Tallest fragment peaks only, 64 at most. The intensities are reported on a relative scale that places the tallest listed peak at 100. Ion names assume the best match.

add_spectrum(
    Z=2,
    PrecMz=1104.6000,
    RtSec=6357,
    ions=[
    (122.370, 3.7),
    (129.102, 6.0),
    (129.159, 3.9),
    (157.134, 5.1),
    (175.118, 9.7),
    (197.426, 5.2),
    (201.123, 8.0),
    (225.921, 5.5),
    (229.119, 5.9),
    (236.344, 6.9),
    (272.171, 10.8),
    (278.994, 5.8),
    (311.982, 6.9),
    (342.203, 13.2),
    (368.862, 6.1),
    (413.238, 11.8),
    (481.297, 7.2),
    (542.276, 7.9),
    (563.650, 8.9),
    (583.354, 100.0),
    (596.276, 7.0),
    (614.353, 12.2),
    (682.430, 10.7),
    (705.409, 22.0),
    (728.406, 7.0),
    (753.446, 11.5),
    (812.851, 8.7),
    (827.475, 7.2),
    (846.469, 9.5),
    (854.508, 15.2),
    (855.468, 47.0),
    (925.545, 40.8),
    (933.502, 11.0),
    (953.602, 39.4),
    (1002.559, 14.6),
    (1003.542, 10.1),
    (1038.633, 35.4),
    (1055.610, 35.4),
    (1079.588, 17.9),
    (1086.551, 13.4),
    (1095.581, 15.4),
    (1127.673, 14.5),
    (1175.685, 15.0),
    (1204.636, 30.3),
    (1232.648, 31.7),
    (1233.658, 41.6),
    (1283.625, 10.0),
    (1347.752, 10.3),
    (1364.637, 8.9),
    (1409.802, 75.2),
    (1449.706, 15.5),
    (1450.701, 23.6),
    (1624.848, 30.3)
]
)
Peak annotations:
175.118: y1
272.171: y2
583.354: y5
682.430: y6
854.508: y8
925.545: y9
1038.633: y10
1175.685: y11
1409.802: y13
705.409: y13++
933.502: y17++
229.119: b2
342.203: b3
413.238: b4
542.276: b5
1624.848: b15
201.123: a2
1095.581: prec-NH3++
Candidates:
* DLLAEQQPHHLATAVPLTPR picked at isotope +1 90%
PTMs: none | Elemental formula: C98H159N29O29 | Share of listed intensity explained: 47% | From protein: Endonuclease/exonuclease/phosphatase family domain-containing protein 1 (EEPD1, Q7L9B9) | Species: Homo sapiens

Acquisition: Biological source: Homo sapiens. Experimental condition: run type: fraction series; strain: HEK293; material: cells; dose: 250 µg peptide; fraction: 05. The digesting enzyme was trypsin. Fragmentation type: HCD.